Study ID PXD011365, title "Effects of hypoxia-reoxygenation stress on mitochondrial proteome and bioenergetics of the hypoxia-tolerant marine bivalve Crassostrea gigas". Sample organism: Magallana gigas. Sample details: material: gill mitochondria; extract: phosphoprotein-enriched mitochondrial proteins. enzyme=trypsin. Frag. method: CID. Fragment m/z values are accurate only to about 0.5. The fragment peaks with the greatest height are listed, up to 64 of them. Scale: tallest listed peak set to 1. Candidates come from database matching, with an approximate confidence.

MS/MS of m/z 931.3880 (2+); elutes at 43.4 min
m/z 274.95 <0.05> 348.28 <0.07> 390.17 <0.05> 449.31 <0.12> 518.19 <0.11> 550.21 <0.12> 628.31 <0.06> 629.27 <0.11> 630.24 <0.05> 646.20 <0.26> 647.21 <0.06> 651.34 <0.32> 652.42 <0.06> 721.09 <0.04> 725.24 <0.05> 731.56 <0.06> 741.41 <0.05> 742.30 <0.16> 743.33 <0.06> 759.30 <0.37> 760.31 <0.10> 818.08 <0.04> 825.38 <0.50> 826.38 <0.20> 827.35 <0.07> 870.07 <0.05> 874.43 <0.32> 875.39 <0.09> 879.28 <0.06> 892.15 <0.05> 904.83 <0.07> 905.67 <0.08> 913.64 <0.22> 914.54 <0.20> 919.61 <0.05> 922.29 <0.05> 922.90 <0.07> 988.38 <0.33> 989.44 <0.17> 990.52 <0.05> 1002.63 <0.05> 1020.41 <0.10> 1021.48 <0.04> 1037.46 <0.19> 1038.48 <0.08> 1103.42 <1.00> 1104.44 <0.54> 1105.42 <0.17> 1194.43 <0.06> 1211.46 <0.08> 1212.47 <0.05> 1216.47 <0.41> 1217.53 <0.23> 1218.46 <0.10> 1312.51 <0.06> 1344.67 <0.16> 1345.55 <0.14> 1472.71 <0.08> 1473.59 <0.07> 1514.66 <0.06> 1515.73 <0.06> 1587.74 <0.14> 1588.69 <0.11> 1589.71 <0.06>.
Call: NC(cam)DQQIDYC(pam)TTTSNK (prob. 90%)
PTMs: carbamidomethylation on C2 and propionamide on C9 | Molecular formula: C73H116N22O31S2 | Calculated monoisotopic mass: 1860.7618 Da | Bonds covered: 11 of 14 | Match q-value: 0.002 | Neutral mass: 1860.761 Da | Residues whose order the peaks leave open: N1-C2, S13-K15
Fragment ions:
mz,ion
348.28,y3 +SNK
449.31,y4 +T
550.21,y5 +T
651.34,y6 +T
825.38,y7 +C(pam)
988.38,y8 +Y
1103.42,y9 +D
1216.47,y10 +I
1344.67,y11 +Q
1472.71,y12 +Q
1587.74,y13 +D
274.95,b2 +NC(cam)
390.17,b3 +D
518.19,b4 +Q
646.20,b5 +Q
759.30,b6 +I
1037.46,b8 +DY
1211.46,b9 +C(pam)
1312.51,b10 +T
1514.66,b12 +TT
628.31,b5-H2O
629.27,b5-NH3
741.41,b6-H2O
742.30,b6-NH3
1020.41,b8-NH3
1194.43,b9-NH3
874.43,b7 or y14++
922.29,prec-H2O++
630.24,b5-NH3 isotope
647.21,b5 isotope
652.42,y6 isotope
743.33,b6-NH3 isotope
760.31,b6 isotope
826.38,y7 isotope
989.44,y8 isotope
1021.48,b8-NH3 isotope
1038.48,b8 isotope
1104.44,y9 isotope
1212.47,b9 isotope
1217.53,y10 isotope
1345.55,y11 isotope
1473.59,y12 isotope
1515.73,b12 isotope
1588.69,y13 isotope